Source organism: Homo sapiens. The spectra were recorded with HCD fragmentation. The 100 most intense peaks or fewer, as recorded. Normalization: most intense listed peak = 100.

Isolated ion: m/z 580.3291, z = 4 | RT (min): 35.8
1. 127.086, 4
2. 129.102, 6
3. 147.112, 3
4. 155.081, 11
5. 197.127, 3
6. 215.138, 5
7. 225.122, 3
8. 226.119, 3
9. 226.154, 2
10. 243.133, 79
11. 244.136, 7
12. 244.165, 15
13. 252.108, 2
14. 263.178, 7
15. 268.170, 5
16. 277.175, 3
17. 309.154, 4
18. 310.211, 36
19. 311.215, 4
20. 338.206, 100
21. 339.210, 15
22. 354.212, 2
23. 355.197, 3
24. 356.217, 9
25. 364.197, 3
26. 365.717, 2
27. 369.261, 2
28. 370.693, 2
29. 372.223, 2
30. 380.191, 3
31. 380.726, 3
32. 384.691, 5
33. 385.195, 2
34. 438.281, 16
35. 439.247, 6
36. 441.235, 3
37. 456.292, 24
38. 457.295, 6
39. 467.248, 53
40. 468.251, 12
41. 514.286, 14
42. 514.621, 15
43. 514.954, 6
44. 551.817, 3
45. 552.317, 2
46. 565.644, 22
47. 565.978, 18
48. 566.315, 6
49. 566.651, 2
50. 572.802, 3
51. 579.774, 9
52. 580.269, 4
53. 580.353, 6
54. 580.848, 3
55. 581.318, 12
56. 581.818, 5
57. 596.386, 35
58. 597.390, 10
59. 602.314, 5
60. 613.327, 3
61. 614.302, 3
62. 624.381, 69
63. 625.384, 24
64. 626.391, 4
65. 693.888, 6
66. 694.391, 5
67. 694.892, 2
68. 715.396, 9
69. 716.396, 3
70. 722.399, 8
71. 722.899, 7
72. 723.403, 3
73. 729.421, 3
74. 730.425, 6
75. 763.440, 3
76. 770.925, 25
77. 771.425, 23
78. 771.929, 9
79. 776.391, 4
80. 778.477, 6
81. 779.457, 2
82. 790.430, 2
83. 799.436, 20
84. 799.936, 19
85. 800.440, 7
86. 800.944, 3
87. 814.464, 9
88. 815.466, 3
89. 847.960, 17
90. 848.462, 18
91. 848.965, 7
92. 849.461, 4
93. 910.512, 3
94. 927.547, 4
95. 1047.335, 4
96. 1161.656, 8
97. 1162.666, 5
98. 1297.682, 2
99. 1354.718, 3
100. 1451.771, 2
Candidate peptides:
1) RLVSPAPGPGPQPHLVITEQPK (99%)
PTMs: none | Formula: C105H172N30O29 | Monoisotopic mass: 2317.2906 Da | Precursor mass error: -1.4 ppm | Bond coverage: 16 of 21 | From protein: Transcription factor RelB (RELB, Q01201) | Measured neutral mass: 2317.287 Da
Fragment annotation:
  147.112 y1
  244.165 y2
  372.223 y3
  602.314 y5
  715.396 y6
  814.464 y7
  927.547 y8
  1161.656 y10
  693.888 y12++
  722.399 y13++
  770.925 y14++
  514.286 y14+++
  799.436 y15++
  847.960 y16++
  565.644 y16+++
  369.261 b3
  456.292 b4
  277.175 b5++
  624.381 b6
  129.102 y1-H2O
  226.154 y2-H2O
  354.212 y3-H2O
  355.197 y3-NH3
  790.430 y15-H2O++
  127.086 b2-NH3++
  438.281 b4-H2O
  268.170 b5-H2O++
  380.726 b8-H2O++
  596.386 a6
  155.081 int PG
  197.127 int IT-H2O
  215.138 int IT
  226.119 int PQ
  309.154 int PGPG
  380.191 int PGPQ
  614.302 int PGPQPH
  457.295 b4 iso1
  514.621 y14+++ iso1
  514.954 y14+++ iso2
  565.978 y16+++ iso1
  566.315 y16+++ iso2
  566.651 y16+++ iso3
  597.390 a6 iso1
  625.384 b6 iso1
  626.391 b6 iso2
  694.391 y12++ iso1
  694.892 y12++ iso2
  716.396 y6 iso1
  722.899 y13++ iso1
  723.403 y13++ iso2
  771.425 y14++ iso1
  771.929 y14++ iso2
  799.936 y15++ iso1
  800.440 y15++ iso2
  800.944 y15++ iso3
  815.466 y7 iso1
  848.462 y16++ iso1
  848.965 y16++ iso2
  849.461 y16++ iso3
  1162.666 y10 iso1